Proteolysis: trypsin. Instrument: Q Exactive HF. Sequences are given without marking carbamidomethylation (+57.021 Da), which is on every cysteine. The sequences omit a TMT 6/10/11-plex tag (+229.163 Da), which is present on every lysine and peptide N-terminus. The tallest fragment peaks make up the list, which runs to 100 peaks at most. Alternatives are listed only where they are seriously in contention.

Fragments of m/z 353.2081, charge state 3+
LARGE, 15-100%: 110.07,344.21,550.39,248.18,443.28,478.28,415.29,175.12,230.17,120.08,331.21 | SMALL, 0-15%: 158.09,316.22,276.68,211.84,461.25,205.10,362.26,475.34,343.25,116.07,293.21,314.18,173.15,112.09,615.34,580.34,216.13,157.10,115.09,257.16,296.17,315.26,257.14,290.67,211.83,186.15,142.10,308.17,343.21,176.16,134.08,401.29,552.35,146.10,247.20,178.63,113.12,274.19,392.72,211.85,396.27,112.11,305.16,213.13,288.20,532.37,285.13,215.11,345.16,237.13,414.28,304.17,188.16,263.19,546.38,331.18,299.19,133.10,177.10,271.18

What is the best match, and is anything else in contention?
NVHFGVR (prob. 99%)

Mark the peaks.
imm(H) 110.07 | imm(R-NH3) 112.09 | imm(F) 120.08 | internal-GV 157.10 | y1-NH3 158.09 | y1 175.12 | internal-FG-CO 177.10 | internal-FG 205.10 | cleaved tag 230.17 | internal-VH 237.13 | internal-HF-CO 257.14 | y2-NH3 257.16 | y2 274.19 | internal-HF 285.13 | b3(2+) 290.67 | internal-FGV 304.17 | y5(2+) 308.17 | y3-NH3 314.18 | a1 316.22 | y3 331.21 | b1 344.21 | b5(2+) 392.72 | a2 415.29 | b2 443.28 | y4-NH3 461.25 | y4 478.28 | a3 552.35 | b3 580.34 | y5 615.34

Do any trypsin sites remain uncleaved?
No site was missed.

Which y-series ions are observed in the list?
y1, y2, y3, y4 and y5.

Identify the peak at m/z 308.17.
At m/z 308.17 the ion is y5(2+), which denotes the last 5 residues (HFGVR), charge 2+.

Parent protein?
Transketolase (Synpcc7942_0538, Q31QU9), residues 409 to 415.